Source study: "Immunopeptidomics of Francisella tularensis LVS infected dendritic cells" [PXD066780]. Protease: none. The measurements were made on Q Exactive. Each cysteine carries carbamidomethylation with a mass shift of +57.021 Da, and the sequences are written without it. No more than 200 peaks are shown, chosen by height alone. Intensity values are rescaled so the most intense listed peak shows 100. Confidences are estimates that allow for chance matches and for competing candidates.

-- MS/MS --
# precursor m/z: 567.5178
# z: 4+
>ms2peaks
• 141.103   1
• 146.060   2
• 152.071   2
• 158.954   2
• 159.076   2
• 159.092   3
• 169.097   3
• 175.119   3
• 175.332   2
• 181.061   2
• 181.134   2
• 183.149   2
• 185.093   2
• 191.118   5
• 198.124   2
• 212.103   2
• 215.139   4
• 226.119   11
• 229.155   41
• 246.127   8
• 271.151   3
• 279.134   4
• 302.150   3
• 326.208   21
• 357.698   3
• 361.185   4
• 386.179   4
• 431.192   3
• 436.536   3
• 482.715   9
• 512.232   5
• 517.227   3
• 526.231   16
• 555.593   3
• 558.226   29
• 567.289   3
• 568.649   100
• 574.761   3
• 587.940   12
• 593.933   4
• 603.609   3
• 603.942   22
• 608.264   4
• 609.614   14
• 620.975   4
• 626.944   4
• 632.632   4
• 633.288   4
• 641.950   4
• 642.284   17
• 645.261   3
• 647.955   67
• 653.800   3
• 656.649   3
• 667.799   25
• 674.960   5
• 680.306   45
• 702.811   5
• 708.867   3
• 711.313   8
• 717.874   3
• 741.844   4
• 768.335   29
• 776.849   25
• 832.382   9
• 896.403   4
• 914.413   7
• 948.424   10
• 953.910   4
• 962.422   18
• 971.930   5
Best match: NRDGDSYRSPWSNKYDPPL (secure, 99%)
Error: +0.8 ppm
Intensity explained: 51%
Bond coverage: 14 of 18
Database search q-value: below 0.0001
Protein: F-actin-capping protein subunit beta (Capzb, P47757)
Residues: 65-83
Order not fixed by the main ion series: N1-R2, G4-D5, Y7-R8, P18-L19
Peak annotations: 159.092 Imm-W | 185.093 int SP | 229.155 y2+ | 271.151 b2+ | 326.208 y3+ | 357.698 y6-H2O++ | 386.179 b3+ | 482.715 b8++ | 517.227 b9-H2O++ | 526.231 b9++ | 558.226 b5+ | 574.761 b10++ | 609.614 b15+++ | 645.261 b6+ | 647.955 b16+++ | 667.799 b11++ | 680.306 b17+++ | 711.313 b12++ | 768.335 b13++ | 832.382 b14++ | 962.422 b16-H2O++